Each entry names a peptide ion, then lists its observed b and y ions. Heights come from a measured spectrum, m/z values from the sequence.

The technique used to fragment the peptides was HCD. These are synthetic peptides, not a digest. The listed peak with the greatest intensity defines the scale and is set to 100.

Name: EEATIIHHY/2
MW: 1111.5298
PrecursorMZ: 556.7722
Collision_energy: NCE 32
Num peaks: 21
182.081 8 y_1
259.092 33 b_2
285.145 1 y_4++
319.140 100 y_2
330.130 7 b_3
341.687 6 y_5++
392.211 11 y_6++
397.706 1 b_7++
427.730 10 y_7++
431.177 4 b_4
456.199 63 y_3
466.235 1 b_8++
492.251 2 y_8++
544.261 1 b_5
569.283 52 y_4
682.367 35 y_5
783.415 30 y_6
794.404 1 b_7
854.452 31 y_7
931.463 1 b_8
983.495 3 y_8

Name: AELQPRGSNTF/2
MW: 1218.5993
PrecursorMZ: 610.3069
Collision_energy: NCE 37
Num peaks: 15
166.086 16 y_1
201.087 54 b_2
267.134 7 y_2
314.171 10 b_3
442.230 1 b_4
681.331 4 y_6
695.383 2 b_6
752.405 1 b_7
778.384 100 y_7
839.437 2 b_8
906.443 23 y_8
953.480 13 b_9
1019.527 23 y_9
1054.528 2 b_10
1148.569 1 y_10

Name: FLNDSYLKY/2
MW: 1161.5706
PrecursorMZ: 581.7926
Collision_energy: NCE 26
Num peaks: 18
182.081 9 y_1
261.160 31 b_2
310.176 20 y_2
375.203 4 b_3
423.260 6 y_3
451.716 2 y_7++
490.230 4 b_4
491.256 1 b_8++
508.258 4 y_8++
577.262 2 b_5
586.324 4 y_4
673.356 9 y_5
740.325 5 b_6
788.383 13 y_6
853.409 6 b_7
902.425 100 y_7
981.504 3 b_8
1015.509 14 y_8

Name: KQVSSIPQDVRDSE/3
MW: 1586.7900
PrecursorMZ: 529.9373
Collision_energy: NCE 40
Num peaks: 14
148.060 12 y_1
235.092 3 y_2
257.161 9 b_2
350.119 1 y_3
356.229 10 b_3
443.261 6 b_4
473.217 36 y_8++
506.221 11 y_4
530.293 37 b_5
605.289 100 y_5
643.377 31 b_6
720.316 64 y_6
848.374 48 y_7
945.427 41 y_8

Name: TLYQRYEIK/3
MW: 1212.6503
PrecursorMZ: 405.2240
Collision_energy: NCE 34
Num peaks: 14
147.113 100 y_1
215.139 20 b_2
260.197 56 y_2
389.239 3 y_3
413.216 12 b_6++
418.735 13 y_6++
500.267 82 y_7++
552.303 5 y_4
556.809 15 y_8++
662.362 6 b_5
708.404 19 y_5
825.425 47 b_6
836.462 30 y_6
999.526 12 y_7

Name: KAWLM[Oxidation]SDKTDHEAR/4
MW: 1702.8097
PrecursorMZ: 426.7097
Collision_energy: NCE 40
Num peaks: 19
175.119 80 y_1
200.139 13 b_2
246.156 100 y_2
256.632 22 y_4++
314.146 8 y_5++
364.670 14 y_6++
375.199 62 y_3
386.219 17 b_3
428.717 28 y_7++
486.231 14 y_8++
499.303 25 b_4
512.258 99 y_4
529.747 33 y_9++
603.264 14 y_10++
627.284 43 y_5
728.332 69 y_6
856.427 13 y_7
971.454 8 y_8
1058.486 12 y_9

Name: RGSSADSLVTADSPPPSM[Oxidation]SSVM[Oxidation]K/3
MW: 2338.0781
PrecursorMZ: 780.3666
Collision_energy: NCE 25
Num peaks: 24
147.113 2 y_1
387.691 8 b_8++
437.225 9 b_9++
487.749 14 b_10++
498.230 7 y_9++
523.267 4 b_11++
546.757 100 y_10++
580.781 6 b_12++
590.273 9 y_11++
624.297 11 b_13++
661.290 3 b_7
733.829 4 y_14++
774.374 39 b_8
873.442 30 b_9
898.401 7 y_8
974.490 5 b_10
995.454 33 y_9
1045.527 6 b_11
1092.506 35 y_10
1160.554 10 b_12
1179.538 7 y_11
1247.586 35 b_13
1294.565 8 y_12
1466.650 4 y_14

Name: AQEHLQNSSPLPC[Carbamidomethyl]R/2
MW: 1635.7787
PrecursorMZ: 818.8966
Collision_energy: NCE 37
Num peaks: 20
175.119 26 y_1
200.103 27 b_2
329.146 10 b_3
335.150 6 y_2
432.202 67 y_3
466.204 55 b_4
545.286 6 y_4
579.289 30 b_5
642.339 40 y_5
654.828 16 y_11++
707.347 11 b_6
729.371 24 y_6
816.403 34 y_7
821.390 4 b_7
930.446 50 y_8
995.454 3 b_9
1058.505 100 y_9
1171.589 69 y_10
1308.648 17 y_11
1437.690 12 y_12

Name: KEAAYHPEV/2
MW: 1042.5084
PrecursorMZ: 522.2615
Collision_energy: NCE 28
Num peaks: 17
118.086 3 y_1
247.129 4 y_2
258.145 6 b_2
329.182 3 b_3
344.182 100 y_3
350.674 7 b_6++
399.201 3 b_7++
400.219 3 b_4
463.722 46 b_8++
481.241 9 y_4
563.282 7 b_5
644.304 6 y_5
700.341 94 b_6
715.341 9 y_6
786.378 55 y_7
797.394 2 b_7
915.421 53 y_8

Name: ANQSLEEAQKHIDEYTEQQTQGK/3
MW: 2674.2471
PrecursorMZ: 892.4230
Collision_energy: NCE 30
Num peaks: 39
147.113 6 y_1
186.087 58 b_2
204.134 43 y_2
314.146 50 b_3
332.193 29 y_3
401.178 37 b_4
433.241 47 y_4
514.262 12 b_5
561.299 27 y_5
618.802 14 b_11++
675.344 16 b_12++
689.358 31 y_6
732.857 19 b_13++
772.347 10 b_7
788.866 23 y_13++
797.379 15 b_14++
818.400 43 y_7
852.913 19 y_14++
878.910 9 b_15++
916.942 10 y_15++
919.448 58 y_8
952.461 36 y_16++
993.956 10 b_17++
1016.982 38 y_17++
1057.985 11 b_18++
1081.503 87 y_18++
1082.511 85 y_9
1122.014 7 b_19++
1138.046 71 y_19++
1172.538 23 b_20++
1181.562 100 y_20++
1211.554 32 y_10
1236.567 10 b_21++
1236.597 10 b_11
1245.591 15 y_21++
1326.581 62 y_11
1439.665 22 y_12
1576.724 25 y_13
1704.819 7 y_14

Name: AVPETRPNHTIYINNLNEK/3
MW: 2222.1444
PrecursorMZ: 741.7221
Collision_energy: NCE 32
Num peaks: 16
147.113 13 y_1
171.113 25 b_2
276.155 4 y_2
390.198 19 y_3
501.759 11 b_9++
503.282 10 y_4
617.325 4 y_5
654.357 4 b_6
731.368 31 y_6
844.452 24 y_7
913.979 15 y_15++
978.500 4 y_16++
1007.516 56 y_8
1027.027 100 y_17++
1120.600 15 y_9
1221.647 6 y_10